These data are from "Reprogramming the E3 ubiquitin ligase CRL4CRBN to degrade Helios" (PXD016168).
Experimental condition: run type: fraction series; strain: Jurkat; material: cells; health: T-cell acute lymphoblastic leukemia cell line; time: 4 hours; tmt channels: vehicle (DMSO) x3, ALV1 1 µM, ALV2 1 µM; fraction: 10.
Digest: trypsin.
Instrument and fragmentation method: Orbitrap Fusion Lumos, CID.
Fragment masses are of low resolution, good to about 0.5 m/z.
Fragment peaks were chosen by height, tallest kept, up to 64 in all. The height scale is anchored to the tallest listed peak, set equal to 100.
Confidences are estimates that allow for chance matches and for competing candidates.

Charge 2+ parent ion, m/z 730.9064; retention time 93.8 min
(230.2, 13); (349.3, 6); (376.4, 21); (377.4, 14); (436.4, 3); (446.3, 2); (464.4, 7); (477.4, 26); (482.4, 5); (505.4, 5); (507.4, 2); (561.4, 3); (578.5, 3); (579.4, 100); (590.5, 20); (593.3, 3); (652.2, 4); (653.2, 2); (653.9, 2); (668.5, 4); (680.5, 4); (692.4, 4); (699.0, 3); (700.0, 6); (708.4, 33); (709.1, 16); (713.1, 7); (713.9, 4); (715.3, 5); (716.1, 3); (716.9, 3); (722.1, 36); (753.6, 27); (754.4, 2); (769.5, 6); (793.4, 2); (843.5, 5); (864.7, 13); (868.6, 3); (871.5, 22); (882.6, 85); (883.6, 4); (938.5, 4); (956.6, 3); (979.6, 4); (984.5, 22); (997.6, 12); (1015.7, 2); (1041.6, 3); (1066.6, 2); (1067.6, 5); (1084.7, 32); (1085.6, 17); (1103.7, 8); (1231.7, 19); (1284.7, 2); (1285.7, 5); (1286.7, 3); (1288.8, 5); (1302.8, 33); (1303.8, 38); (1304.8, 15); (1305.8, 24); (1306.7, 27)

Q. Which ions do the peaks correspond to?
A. 376.4 = y1+, 477.4 = y2+, 590.5 = y3+, 753.6 = y4+, 882.6 = y5+, 997.6 = y6+, 1084.7 = y7+, 377.4 = b1+, 464.4 = b2+, 579.4 = b3+, 708.4 = b4+, 871.5 = b5+, 984.5 = b6+, 1085.6 = b7+, 864.7 = y5-H2O+, 979.6 = y6-H2O+, 1066.6 = y7-H2O+, 446.3 = b2-H2O+, 561.4 = b3-H2O+, 349.3 = a1+, 436.4 = a2+, 680.5 = a4+, 843.5 = a5+, 956.6 = a6+, 722.1 = p-H2O++, 754.4 = y4+ M+1, 883.6 = y5+ M+1

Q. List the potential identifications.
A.
1. [+229.1629]-FSDEYLTK[+229.1629] [99%]

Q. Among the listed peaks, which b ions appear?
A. b1, b2, b3, b4, b5, b6 and b7.

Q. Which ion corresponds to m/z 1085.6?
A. At m/z 1085.6: b7+, corresponding to the first 7 residues (FSDEYLT), charge 1+.

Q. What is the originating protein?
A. Methyl-CpG-binding domain protein 4 (MBD4, O95243), residues 519 to 526.